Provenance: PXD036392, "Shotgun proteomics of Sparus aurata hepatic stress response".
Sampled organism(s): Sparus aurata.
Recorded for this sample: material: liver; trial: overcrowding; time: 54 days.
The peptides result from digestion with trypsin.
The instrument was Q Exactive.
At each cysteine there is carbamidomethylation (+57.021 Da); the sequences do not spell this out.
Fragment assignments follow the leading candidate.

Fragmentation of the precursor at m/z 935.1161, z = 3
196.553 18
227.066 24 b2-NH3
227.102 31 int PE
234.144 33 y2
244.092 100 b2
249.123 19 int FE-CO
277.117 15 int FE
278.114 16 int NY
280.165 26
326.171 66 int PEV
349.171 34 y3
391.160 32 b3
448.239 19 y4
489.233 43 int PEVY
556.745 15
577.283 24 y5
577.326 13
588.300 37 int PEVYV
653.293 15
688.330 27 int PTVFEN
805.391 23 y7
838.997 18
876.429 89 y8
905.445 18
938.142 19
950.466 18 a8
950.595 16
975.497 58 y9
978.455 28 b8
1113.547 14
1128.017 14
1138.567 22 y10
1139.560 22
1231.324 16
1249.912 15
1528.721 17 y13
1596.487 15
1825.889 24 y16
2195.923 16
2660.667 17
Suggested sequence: DQFPEVYVPTVFENYVADIEVDSK, high, 99%
Modifications: none | Elemental formula: C129H187N27O43 | Monoisotopic mass: 2802.3276 Da | Precursor mass error: -0.4 ppm | Intensity explained: 74% | Bonds covered: 12 of 23 | Protein's organism: Sparus aurata | Observed mass: 2802.326 Da | Residues whose order the peaks leave open: D1-Q2, P4-V8, P9-V11, F12-N14, D18-I19, S23-K24